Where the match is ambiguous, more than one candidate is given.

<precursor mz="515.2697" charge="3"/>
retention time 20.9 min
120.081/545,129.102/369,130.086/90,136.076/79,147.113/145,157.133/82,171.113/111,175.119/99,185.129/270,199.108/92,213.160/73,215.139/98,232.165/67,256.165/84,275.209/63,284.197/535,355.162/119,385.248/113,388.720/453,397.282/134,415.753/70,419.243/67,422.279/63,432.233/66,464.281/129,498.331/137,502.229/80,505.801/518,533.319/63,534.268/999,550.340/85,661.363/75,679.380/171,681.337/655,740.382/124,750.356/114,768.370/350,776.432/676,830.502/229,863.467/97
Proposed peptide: RYVDFSPEQFKK
Estimated confidence: near certain, 99%
Molecular formula: C72H106N18O20
Mass error: +2.7 ppm
Bonds covered: 9 of 11
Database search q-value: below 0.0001
Protein: Adenosylmethionine-8-amino-7-oxononanoate aminotransferase (bioA, Q6LYX0)
Location: 102-113
Protein's organism: Methanococcus maripaludis
Measured neutral mass: 1542.787 Da
Order not shown by the fragments: R1-V3
Peak identities: 147.113 -> y1, 275.209 -> y2, 422.279 -> y3, 550.340 -> y4, 679.380 -> y5, 776.432 -> y6, 388.720 -> y6²⁺, 863.467 -> y7, 432.233 -> y7²⁺, 419.243 -> b3, 534.268 -> b4, 681.337 -> b5, 768.370 -> b6, 129.102 -> y1-H2O, 130.086 -> y1-NH3, 661.363 -> y5-H2O, 750.356 -> b6-H2O, 355.162 -> int(PEQ), 502.229 -> int(PEQF), 120.081 -> immonium F, 136.076 -> immonium Y

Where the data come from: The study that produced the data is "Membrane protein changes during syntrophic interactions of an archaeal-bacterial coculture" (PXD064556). The study covers Nitratidesulfovibrio vulgaris str. Hildenborough and Methanococcus maripaludis S2. Conditions of this sample: treatment: monoculture; material: whole cells; medium: CCMA medium, anaerobic, 37 °C; time: stationary phase. Enzymatic digestion was performed using trypsin. Setup: Orbitrap Exploris 480, HCD.